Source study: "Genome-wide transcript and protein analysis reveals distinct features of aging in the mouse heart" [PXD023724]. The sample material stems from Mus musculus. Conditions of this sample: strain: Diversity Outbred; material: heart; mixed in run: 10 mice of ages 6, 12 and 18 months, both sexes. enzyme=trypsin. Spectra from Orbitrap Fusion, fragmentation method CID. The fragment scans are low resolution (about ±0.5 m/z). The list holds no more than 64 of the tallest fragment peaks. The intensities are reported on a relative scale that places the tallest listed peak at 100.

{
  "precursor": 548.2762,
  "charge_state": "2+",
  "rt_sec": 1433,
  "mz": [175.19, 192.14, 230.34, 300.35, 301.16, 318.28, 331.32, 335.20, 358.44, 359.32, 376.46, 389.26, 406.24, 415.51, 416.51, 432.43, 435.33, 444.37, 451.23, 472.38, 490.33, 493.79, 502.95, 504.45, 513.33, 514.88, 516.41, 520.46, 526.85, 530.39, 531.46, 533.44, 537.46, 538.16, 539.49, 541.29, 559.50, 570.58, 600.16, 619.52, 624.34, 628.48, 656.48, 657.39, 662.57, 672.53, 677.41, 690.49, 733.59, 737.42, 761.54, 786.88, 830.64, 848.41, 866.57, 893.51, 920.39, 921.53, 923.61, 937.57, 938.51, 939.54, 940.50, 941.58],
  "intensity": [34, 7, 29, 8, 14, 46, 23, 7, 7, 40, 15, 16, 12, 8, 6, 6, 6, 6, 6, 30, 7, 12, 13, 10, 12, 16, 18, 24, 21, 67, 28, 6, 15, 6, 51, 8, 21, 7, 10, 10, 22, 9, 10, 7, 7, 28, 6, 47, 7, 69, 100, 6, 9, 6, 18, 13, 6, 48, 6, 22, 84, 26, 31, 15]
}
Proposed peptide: (tmt)-ELSMAC(cam)R
How sure: 99%
Chemical formula: C41[13C]4H79N12[15N]O14S2; Cleavages seen: 6 of 6; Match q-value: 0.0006; Protein: Multimerin-1 (Mmrn1, B2RPV6); Protein positions: 908-914; Organism: Mus musculus; Observed mass: 1094.538 Da
Peak annotations:
y1+ +R 175.19
y2+ +C(cam) 335.20
y3+ +A 406.24
y4+ +M 537.46
y5+ +S 624.34
y6+ +L 737.42
b1+ +(tmt)-E 359.32
b2+ +L 472.38
b3+ +S 559.50
b4+ +M 690.49
b5+ +A 761.54
b6+ +C(cam) 921.53
y3-NH3+ 389.26
b3-H2O+ 541.29
b4-H2O+ 672.53
a1+ 331.32
a2+ 444.37
a5+ 733.59
a6+ 893.51
precursor-H2O++ 539.49